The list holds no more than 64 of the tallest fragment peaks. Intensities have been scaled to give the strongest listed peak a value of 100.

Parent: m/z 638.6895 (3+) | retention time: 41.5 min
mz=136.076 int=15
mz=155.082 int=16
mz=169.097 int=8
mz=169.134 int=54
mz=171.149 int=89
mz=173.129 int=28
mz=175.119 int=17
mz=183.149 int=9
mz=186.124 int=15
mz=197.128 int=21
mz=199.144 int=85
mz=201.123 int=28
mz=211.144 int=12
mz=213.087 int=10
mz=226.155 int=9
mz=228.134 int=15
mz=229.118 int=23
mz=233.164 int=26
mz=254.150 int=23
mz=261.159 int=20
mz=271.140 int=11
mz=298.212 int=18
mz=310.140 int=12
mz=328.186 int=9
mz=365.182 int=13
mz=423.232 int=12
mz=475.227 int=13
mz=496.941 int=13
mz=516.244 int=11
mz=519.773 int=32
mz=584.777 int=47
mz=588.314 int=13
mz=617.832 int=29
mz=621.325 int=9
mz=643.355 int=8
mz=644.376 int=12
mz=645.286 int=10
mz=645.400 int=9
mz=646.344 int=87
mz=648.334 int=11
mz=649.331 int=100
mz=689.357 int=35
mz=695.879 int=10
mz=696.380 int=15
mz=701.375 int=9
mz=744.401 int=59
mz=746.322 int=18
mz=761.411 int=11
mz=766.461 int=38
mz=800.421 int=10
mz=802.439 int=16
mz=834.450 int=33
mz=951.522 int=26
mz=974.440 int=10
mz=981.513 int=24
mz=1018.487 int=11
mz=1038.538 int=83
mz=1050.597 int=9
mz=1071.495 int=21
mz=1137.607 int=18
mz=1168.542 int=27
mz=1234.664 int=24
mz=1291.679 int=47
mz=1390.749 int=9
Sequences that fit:
- VVVEPVGPVGFK[Carbamidomethyl]PETFR (90%)
Mods: carbamidomethylation on K12; Formula: C90H140N22O24; Calculated mass: 1913.0411 Da; Precursor mass error: +2.9 ppm; Bond coverage: 13 of 16; Order not fixed by the main ion series: P13-E14, T15-F16
Peak identities: 175.119 = y1 +R | 423.232 = y3 +TF | 649.331 = y5 +PE | 834.450 = y6 +K[Carbamidomethyl] | 981.513 = y7 +F | 1038.538 = y8 +G | 519.773 = y8(2+) | 1137.607 = y9 +V | 1234.664 = y10 +P | 617.832 = y10(2+) | 1291.679 = y11 +G | 646.344 = y11(2+) | 1390.749 = y12 +V | 695.879 = y12(2+) | 744.401 = y13(2+) +P | 199.144 = b2 +VV | 298.212 = b3 +V | 171.149 = a2 | 155.082 = int. GP | 169.134 = int. PV-28 | 197.128 = int. PV | 201.123 = int. VE-28 | 229.118 = int. VE | 254.150 = int. PVG | 328.186 = int. VVE | 696.380 = y12(2+) M+1

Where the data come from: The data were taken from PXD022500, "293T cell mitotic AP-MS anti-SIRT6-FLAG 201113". The analysed material came from Homo sapiens. The study asks how SIRT6 and the anaphase-promoting complex (APC/C) regulate each other during mitosis. HEK293T cells stably expressing FLAG-tagged SIRT6 or an empty vector were arrested in mitosis with paclitaxel, and anti-FLAG immunoprecipitates were analysed by affinity purification mass spectrometry to find SIRT6 interaction partners. Conditions of this sample: strain: HEK293T; material: cells; treatment: paclitaxel (mitotic arrest); time: mitosis; medium: DMEM with 10% fetal bovine serum; extract: anti-FLAG immunoprecipitation, in-gel digest. The digest was prepared with trypsin. Instrument used: Q Exactive HF. Fragmentation used: HCD.